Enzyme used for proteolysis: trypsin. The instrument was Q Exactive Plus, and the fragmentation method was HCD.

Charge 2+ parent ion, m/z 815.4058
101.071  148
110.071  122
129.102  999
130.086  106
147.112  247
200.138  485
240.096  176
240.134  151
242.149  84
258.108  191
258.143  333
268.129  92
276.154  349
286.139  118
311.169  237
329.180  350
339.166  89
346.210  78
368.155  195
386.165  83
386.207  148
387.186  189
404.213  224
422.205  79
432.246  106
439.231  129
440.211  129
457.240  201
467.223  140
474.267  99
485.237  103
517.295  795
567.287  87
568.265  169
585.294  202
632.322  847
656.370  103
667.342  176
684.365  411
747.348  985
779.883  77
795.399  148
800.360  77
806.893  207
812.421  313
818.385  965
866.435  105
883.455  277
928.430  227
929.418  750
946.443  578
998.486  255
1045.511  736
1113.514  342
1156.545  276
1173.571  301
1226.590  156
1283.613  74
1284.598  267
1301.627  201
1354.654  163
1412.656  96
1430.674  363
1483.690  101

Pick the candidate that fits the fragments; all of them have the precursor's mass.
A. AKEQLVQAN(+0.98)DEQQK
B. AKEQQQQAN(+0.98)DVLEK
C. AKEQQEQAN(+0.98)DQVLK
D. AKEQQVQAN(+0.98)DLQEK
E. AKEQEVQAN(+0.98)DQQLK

Choice D, AKEQQVQAN(+0.98)DLQEK. Matched b and y ions: 9 for A, 13 for B, 11 for C, 25 for D and 9 for E.

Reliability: confident, 99%
Fragment annotation: y_1-H2O = 129.102 | y_6 = 747.348 | y_7 = 818.385 | y_5 = 632.322 | y_4 = 517.295 | y_8-NH3 = 929.418 | y_9 = 1045.511 | y_8 = 946.443 | b_2 = 200.138 | b_6 = 684.365 | y_12 = 1430.674 | b_3 = 329.180 | y_2 = 276.154 | b_10 = 1113.514 | y_2-H2O = 258.143 | b_7 = 812.421 | y_10 = 1173.571 | b_8 = 883.455 | y_10-NH3 = 1156.545 | y_11-NH3 = 1284.598 | b_9 = 998.486 | y_1 = 147.112 | b_3-H2O = 311.169 | y_8-H2O = 928.430 | y_3 = 404.213 | parent-NH3++ = 806.893 | b_5 = 585.294 | y_11 = 1301.627 | b_4 = 457.240 | internal EQQ-H2O = 368.155 | internal EQ = 258.108 | y_3-NH3 = 387.186 | b_6-NH3 = 667.342 | internal EQ-H2O = 240.096 | b_5-NH3 = 568.265 | b_12 = 1354.654 | b_11 = 1226.590 | imm. Q = 101.071 | b_7-NH3 = 795.399 | b_4-NH3 = 440.211 | b_4-H2O = 439.231 | y_1-NH3 = 130.086 | b_8-NH3 = 866.435 | a_6 = 656.370 | internal EQQV = 485.237 | b_13 = 1483.690 | y_12-H2O = 1412.656 | b_5-H2O = 567.287 | internal LQ = 242.149 | internal EQQ = 386.165 | y_13++ = 779.883 | y_11-H2O = 1283.613